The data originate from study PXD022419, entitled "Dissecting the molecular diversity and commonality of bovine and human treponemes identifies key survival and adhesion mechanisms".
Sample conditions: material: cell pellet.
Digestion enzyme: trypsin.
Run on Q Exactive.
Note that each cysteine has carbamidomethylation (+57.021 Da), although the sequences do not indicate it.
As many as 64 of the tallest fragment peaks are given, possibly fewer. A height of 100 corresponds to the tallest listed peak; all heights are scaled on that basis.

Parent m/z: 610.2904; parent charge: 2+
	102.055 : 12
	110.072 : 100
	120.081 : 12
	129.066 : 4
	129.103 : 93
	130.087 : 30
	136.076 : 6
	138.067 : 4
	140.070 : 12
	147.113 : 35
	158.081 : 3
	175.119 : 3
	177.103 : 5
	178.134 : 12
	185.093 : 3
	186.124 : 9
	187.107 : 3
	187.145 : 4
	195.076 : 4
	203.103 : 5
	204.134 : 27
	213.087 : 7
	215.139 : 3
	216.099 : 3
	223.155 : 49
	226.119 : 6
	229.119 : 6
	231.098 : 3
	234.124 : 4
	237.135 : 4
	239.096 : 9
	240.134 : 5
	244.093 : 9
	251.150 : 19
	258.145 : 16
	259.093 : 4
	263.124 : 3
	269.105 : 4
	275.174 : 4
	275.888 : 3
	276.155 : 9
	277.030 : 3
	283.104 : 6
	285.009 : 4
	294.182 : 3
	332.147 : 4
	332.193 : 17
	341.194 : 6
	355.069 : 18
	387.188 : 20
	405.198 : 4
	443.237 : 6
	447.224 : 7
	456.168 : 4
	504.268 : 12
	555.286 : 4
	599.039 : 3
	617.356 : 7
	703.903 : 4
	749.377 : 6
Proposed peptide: ETNEELVEEK (0.99)
Modified residues: none | Chemical formula: C50H82N12O23 | Calculated monoisotopic mass: 1218.5616 Da | Intensity explained: 37%
Interpreted peaks: 129.103 is y_1-H2O | 147.113 is y_1 | 130.087 is y_1-NH3 | 387.188 is y_3-H2O | 258.145 is y_2-H2O | 504.268 is y_4 | 102.055 is a_1 | 276.155 is y_2 | 617.356 is y_5 | 213.087 is b_2-H2O | 203.103 is a_2 | 405.198 is y_3 | 231.098 is b_2